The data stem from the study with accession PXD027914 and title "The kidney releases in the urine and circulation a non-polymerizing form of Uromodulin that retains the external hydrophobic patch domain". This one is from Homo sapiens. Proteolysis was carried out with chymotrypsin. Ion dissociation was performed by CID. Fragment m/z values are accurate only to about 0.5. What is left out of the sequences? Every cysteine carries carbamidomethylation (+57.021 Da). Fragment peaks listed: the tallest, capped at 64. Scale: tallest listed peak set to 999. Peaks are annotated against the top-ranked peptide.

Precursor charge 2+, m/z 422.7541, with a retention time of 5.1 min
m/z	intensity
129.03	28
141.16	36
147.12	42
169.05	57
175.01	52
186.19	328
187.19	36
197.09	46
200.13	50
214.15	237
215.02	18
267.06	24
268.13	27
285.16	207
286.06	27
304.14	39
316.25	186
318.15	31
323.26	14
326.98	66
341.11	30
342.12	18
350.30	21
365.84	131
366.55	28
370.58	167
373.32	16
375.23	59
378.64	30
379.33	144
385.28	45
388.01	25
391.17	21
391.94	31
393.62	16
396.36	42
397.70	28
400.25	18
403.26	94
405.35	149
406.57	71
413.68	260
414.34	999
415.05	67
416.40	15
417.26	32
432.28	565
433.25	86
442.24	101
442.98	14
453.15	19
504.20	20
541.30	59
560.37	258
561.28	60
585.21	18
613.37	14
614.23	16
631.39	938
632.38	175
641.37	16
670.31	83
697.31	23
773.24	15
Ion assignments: 375.23 -> y3+, 432.28 -> y4+, 560.37 -> y5+, 631.39 -> y6+, 316.25 -> y6++, 365.84 -> y7++, 214.15 -> b2+, 285.16 -> b3+, 197.09 -> b2-NH3+, 268.13 -> b3-NH3+, 186.19 -> a2+, 385.28 -> a4+, 413.68 -> parent-H2O++, 433.25 -> y4+ isotope, 561.28 -> y5+ isotope, 632.38 -> y6+ isotope
Top hit: NVAKGIRS (0.99)
Modified residues: none
Theoretical neutral mass: 843.4926 Da
Precursor mass error: +1.2 ppm
Bonds covered: 5 of 7
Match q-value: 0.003
Species: Homo sapiens
Neutral mass: 843.494 Da
Stretches of unproven order: I6-S8